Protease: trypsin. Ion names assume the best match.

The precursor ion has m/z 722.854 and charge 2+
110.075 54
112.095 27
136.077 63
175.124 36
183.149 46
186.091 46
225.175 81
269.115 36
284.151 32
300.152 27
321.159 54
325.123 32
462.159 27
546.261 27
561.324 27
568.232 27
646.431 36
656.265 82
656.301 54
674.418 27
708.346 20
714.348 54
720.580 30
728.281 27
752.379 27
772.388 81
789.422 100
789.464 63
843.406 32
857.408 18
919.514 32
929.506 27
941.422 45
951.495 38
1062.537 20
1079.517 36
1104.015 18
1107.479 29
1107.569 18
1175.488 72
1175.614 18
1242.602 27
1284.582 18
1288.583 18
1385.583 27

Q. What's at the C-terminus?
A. Arginine [R].

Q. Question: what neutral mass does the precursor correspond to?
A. Using (m/z − 1.00728) × 2, the mass is 1443.693 Da.

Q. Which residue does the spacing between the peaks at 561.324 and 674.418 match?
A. Peak-to-peak difference 113.094; matches leucine or isoleucine (L/I), residue mass 113.084.

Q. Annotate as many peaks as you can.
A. 175.124 -> y1 +R, 656.265 -> y5, 941.422 -> y8 +GID, 1175.488 -> y10 +AY, 1288.583 -> y11 +L, 561.324 -> b5, 674.418 -> b6 +I, 789.422 -> b7 +D, 321.159 -> y2-17, 568.232 -> y4-17, 772.388 -> b7-17, 843.406 -> b8-17, 929.506 -> b9-18, 714.348 -> precursor-17^2+, 300.152 -> int. IDA, 136.077 -> immonium Y

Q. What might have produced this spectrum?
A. RLAYGIDASC(+57.02)YR (99%)

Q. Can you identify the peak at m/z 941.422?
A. The signal at m/z 941.422 is annotated y8: the last 8 residues (GIDASCYR), charge 1+.